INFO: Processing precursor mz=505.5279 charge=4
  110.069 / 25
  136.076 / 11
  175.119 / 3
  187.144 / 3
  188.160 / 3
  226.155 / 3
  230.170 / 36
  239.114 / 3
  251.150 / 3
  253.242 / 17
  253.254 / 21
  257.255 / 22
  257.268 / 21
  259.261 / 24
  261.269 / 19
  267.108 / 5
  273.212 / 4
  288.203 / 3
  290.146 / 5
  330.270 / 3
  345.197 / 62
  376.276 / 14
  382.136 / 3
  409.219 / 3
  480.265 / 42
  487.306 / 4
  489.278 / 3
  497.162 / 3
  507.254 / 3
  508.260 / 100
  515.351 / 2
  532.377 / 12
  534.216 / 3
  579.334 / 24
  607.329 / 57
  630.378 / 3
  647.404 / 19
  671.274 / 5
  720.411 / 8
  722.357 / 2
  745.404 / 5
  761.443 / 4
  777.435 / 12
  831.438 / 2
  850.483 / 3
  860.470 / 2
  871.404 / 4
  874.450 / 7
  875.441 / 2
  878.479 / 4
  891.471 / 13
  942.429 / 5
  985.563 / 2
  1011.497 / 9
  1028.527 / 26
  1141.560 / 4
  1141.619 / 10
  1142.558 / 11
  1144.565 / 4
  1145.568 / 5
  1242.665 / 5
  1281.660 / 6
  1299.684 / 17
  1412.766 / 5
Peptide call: [TMT6plex]-DYVIGTLHEDDRK[TMT6plex] (99%)
Modifications: a TMT 6/10/11-plex tag on the N-terminus and a TMT 6/10/11-plex tag on K13
Chemical formula: C83[13C]8H145N21[15N]2O28
Theoretical neutral mass: 2018.0838 Da
Precursor error: -0.7 ppm
Backbone bonds with an ion: 11 of 12
Precursor neutral mass: 2018.082 Da
Matched peaks:
m/z 110.07: H immonium
m/z 136.08: Y immonium
m/z 230.17: whole tag
m/z 239.11: int HE-CO
m/z 251.15: int LH
m/z 267.11: int HE
m/z 345.20: b(1)
m/z 376.28: y(1)
m/z 382.14: int HED
m/z 409.22: int GTLH
m/z 480.27: a(2)
m/z 497.16: int HEDD
m/z 508.26: b(2)
m/z 515.35: y(2)-NH3
m/z 532.38: y(2)
m/z 579.33: a(3)
m/z 607.33: b(3)
m/z 630.38: y(3)-NH3
m/z 647.40: y(3)
m/z 720.41: b(4)
m/z 745.40: y(4)-NH3
m/z 777.44: b(5)
m/z 850.48: a(6)
m/z 860.47: b(6)-H2O
m/z 874.45: y(5)-NH3
m/z 878.48: b(6)
m/z 891.47: y(5)
m/z 1011.50: y(6)-NH3
m/z 1028.53: y(6)
m/z 1141.62: y(7)
m/z 1242.67: y(8)
m/z 1299.68: y(9)
m/z 1412.77: y(10)

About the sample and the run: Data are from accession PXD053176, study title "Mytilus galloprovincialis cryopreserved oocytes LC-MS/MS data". Sample origin: Mytilus galloprovincialis. Experimental condition: material: oocytes; multiplexed conditions: seawater control, DMSO 1.5 M, ethylene glycol 1.5 M, each cryoprotectant with flash freezing or monitored slow freezing; fraction: 3. Protein digestion was performed with trypsin. Acquisition was done on LTQ Orbitrap Elite.